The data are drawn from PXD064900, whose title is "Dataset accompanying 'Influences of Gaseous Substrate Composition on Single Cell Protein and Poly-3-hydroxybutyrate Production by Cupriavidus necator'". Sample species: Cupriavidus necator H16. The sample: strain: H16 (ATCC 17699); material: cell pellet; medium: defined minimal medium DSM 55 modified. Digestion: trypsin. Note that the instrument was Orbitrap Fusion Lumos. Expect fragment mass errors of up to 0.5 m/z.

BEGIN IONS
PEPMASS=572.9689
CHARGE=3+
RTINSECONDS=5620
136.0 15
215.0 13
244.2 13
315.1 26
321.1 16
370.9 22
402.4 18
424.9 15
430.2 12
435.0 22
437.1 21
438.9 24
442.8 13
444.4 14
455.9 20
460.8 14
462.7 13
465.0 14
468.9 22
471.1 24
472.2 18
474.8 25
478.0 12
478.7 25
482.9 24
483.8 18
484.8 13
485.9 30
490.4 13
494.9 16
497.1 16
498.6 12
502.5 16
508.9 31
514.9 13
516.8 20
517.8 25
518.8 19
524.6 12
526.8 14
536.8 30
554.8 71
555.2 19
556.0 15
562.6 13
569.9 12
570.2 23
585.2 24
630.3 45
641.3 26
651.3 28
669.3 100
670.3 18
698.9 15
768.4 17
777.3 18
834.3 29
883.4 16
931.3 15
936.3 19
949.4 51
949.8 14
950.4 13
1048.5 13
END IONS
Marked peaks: y4 430.2; y6 +TV 630.3; y7 +F 777.3; y8 +G 834.3; y9 +D 949.4; y10 +V 1048.5; y10(2+) 524.6; b5 570.2; b6 +V 669.3; b7 +V 768.4; b8 +D 883.4; b6-H2O 651.3; a6 641.3; y3 or a3 315.1; b6 iso1 670.3
Shortlist: {"EGRINVVDGFTVDAPK": "99%"}
PTMs: none
Theoretical neutral mass: 1715.8842 Da
Bond coverage: 7 of 15
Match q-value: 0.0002
Source protein: Large ribosomal subunit protein uL4 (rplD, Q0K620)
Position in protein: 120-135
Measured neutral mass: 1715.885 Da